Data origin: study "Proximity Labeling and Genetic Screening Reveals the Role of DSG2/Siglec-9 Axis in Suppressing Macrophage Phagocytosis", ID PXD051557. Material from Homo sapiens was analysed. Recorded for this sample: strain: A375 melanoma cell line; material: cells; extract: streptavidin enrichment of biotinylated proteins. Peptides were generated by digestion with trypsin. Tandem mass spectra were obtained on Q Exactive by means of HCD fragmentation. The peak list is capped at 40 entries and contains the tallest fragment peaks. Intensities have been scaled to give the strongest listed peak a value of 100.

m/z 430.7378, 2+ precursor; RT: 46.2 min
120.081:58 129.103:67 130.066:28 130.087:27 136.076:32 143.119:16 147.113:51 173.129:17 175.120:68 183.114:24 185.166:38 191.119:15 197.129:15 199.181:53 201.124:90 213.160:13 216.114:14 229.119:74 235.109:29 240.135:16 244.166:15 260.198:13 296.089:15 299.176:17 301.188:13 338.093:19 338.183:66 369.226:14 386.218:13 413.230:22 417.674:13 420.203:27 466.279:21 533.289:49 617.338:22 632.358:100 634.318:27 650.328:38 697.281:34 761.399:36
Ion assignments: 175.120: y1; 420.203: y3; 533.289: y4; 632.358: y5; 761.399: y6; 229.119: b2; 201.124: a2
Possible peptides:
- VEVLMNR (firm)
Modified residues: none
Monoisotopic mass: 859.4586 Da
Bonds covered: 5 of 6
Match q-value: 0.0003
Protein: Lysyl oxidase homolog 4 (LOXL4, Q96JB6)
Protein positions: 324-330
Organism: Homo sapiens
Residues the ladder does not order: M5-N6